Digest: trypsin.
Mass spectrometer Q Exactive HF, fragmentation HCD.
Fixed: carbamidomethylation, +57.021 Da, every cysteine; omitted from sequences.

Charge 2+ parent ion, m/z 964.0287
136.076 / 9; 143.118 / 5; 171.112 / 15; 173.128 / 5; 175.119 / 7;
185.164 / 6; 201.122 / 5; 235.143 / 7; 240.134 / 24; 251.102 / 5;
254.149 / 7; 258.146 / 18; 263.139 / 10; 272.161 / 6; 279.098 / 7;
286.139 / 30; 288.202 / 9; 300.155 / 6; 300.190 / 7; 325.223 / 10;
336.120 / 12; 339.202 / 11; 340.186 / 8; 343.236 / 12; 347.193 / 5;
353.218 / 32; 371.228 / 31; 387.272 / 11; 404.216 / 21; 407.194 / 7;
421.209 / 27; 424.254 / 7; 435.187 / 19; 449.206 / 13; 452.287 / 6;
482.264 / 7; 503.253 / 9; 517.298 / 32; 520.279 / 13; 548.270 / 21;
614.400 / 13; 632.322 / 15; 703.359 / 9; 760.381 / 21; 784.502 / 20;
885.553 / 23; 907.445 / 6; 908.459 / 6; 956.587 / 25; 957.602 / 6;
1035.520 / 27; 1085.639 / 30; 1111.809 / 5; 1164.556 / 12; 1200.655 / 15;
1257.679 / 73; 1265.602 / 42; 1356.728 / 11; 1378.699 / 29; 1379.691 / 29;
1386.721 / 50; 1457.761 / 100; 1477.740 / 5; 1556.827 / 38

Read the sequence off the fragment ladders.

The 2+ precursor at m/z 964.0287 corresponds to a neutral mass of 1926.043 Da.

We read the y series from the C-terminus, starting from water plus a proton (19.018):
y1 175.119: +156.101 = R
y2 288.202: +113.083 = L/I
y3 387.272: +99.070 = V
y5 614.400: +227.128 = tentatively A + R, or L/I + N, or Q + V, order unknown
y7 784.502: +170.102 = tentatively A + V, or G + L/I, order unknown
y8 885.553: +101.051 = T
y9 956.587: +71.034 = A
y10 1085.639: +129.052 = E
y11 1200.655: +115.016 = D
y12 1257.679: +57.024 = G
y13 1386.721: +129.042 = E
y14 1457.761: +71.040 = A
y15 1556.827: +99.066 = V
Difference between MH+ and the last y ion: 370.22 = unidentified residues

With a proton (1.007) as the starting point, the b ladder from the N-terminus reads:
b2 171.112: +170.105 = tentatively A + V, or G + L/I, order unknown
b3 258.146: +87.034 = S
b4 371.228: +113.082 = L/I

Partial sequence: {170.105}SLVAEGDEAT{170.102}{227.128}VLR. L = Leu or Ile.

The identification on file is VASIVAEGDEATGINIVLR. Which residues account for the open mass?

170.105 = VA (calculated 170.106)
170.102 = GI (calculated 170.106)
227.128 = NI (calculated 227.127)
Its calculated mass is 1926.042 Da, and the precursor gives 1926.043.

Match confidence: high
Peak annotations: 143.12: a2; 171.11: b2; 173.13: int(SI-28); 175.12: y1; 201.12: int(SI); 240.13: b3-18; 254.15: int(ASI-18); 258.15: b3; 272.16: int(ASI); 288.20: y2; 300.16: int(VAE); 300.19: int(SIV); 343.24: a4; 353.22: b4-18; 371.23: b4; 387.27: y3; 452.29: b5-18; 614.40: y5; 784.50: y7; 885.55: y8; 956.59: y9; 1085.64: y10; 1200.66: y11; 1257.68: y12; 1386.72: y13; 1457.76: y14; 1556.83: y15